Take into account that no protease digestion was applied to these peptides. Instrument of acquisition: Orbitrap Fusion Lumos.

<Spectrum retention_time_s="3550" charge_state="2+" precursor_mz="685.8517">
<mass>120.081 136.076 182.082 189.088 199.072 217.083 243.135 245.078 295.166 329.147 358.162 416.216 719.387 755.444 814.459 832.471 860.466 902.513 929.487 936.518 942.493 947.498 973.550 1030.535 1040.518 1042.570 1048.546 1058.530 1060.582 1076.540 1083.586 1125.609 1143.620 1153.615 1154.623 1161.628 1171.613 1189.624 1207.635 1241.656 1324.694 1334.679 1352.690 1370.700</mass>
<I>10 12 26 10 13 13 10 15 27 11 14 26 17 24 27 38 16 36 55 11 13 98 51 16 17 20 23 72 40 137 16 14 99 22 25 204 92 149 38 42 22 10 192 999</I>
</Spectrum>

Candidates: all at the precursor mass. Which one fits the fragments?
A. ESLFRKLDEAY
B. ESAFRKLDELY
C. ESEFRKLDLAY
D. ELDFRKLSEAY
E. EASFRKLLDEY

B, namely ESAFRKLDELY. For the b and y ions, the match counts are 5 for A, 12 for B, 5 for C, 6 for D and 8 for E.

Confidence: confident, 99%
Fragment assignments: 120.081 imm. F | 136.076 imm. Y | 182.082 y1 | 189.088 a2 | 199.072 b2-H2O | 217.083 b2 | 295.166 y2 | 358.162 internal LDE | 719.387 b6 | 814.459 b7-H2O | 832.471 b7 | 929.487 b8-H2O | 936.518 y7 | 947.498 b8 | 1048.546 a9 | 1058.530 b9-H2O | 1076.540 b9 | 1083.586 y8 | 1154.623 y9 | 1161.628 a10 | 1171.613 b10-H2O | 1189.624 b10 | 1241.656 y10 | 1370.700 parent